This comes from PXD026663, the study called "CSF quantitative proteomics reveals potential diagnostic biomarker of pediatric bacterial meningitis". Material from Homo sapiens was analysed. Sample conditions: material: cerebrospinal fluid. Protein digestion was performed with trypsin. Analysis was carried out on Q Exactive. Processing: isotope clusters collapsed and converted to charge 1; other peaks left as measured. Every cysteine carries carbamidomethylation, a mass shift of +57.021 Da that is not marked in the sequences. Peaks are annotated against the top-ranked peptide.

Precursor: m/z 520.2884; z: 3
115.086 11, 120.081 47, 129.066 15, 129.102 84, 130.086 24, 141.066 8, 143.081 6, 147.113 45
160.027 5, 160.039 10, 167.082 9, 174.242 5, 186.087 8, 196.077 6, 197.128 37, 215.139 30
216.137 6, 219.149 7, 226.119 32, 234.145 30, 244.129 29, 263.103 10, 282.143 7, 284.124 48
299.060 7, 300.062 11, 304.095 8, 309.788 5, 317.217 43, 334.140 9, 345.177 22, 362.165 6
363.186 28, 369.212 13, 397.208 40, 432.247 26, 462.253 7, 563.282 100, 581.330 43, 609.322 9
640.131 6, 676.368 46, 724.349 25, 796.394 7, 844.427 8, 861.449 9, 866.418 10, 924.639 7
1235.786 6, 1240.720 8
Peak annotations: 147.113 [y(1) +K] | 317.217 [y(3) +GL] | 432.247 [y(4) +D] | 563.282 [y(5) +M] | 282.143 [y(5)^2] | 676.368 [y(6) +L] | 861.449 [y(8) +GQ] | 129.102 [y(1)-H2O] | 130.086 [y(1)-NH3] | 844.427 [y(8)-NH3] | 581.330 [b(5)-H2O] | 369.212 [b(7)-H2O^2] | 215.139 [a(2)] | 304.095 [internal-MDG]
Match: EIDKIVGQLMDGLK 90%
Elemental formula: C68H119N17O22S | Precursor error: -0.2 ppm | Explained intensity: 47% | Neutral mass: 1557.843 Da | Residues whose order the peaks leave open: E1-V6, G7-Q8, G12-L13